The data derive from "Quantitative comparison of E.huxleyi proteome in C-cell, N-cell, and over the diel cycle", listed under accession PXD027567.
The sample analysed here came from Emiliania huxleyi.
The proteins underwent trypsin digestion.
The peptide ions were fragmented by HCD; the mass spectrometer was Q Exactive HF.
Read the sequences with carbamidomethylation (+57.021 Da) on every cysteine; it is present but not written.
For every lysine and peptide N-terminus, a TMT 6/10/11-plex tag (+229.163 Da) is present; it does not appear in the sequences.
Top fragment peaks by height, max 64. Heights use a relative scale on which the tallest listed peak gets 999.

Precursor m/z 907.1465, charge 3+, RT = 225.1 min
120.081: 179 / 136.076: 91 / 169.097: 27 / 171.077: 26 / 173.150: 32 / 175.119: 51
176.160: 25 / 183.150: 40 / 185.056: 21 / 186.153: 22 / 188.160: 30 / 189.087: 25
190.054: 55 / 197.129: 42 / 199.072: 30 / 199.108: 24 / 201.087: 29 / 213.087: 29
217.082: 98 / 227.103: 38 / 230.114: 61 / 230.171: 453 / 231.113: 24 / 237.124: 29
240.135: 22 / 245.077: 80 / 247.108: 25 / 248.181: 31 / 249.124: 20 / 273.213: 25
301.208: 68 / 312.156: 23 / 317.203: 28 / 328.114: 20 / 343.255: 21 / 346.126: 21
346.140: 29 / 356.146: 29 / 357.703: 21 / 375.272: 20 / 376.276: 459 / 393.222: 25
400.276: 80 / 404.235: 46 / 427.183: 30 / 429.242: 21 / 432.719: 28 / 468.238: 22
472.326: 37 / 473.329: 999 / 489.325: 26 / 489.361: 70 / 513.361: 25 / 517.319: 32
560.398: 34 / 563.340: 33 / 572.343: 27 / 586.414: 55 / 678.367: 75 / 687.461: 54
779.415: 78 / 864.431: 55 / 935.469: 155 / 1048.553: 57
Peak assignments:
- y1, 376.276
- y2, 473.329
- y3, 586.414
- y4, 687.461
- b1, 301.208
- b2, 400.276
- b3, 563.340
- b4, 678.367
- b6, 864.431
- b7, 935.469
- b8, 1048.553
- a1, 273.213
- internal TD-CO, 189.087
- internal TD-H2O, 199.072
- internal TD, 217.082
- internal FT-H2O, 231.113
- internal DE, 245.077
- internal FT, 249.124
- internal TDE-H2O, 328.114
- internal TDE, 346.126
- immonium F, 120.081
- immonium Y, 136.076
- cleaved tag, 230.171
Assignment: AVYDEGALFTDEIDTYTLPK
Confidence in the match: 99%
Modifications: only the fixed ones | Formula: C119[13C]8H193N23[15N]2O40 | Monoisotopic mass: 2718.4046 Da | From protein: SnoaL-like domain-containing protein (EHUX00137_LOCUS45016, A0A7S3TVM2) | Residues: 112-131 | Organism: Emiliania huxleyi | Precursor neutral mass: 2718.418 Da | Order not fixed by the main ion series: E5-G6, F9-Y16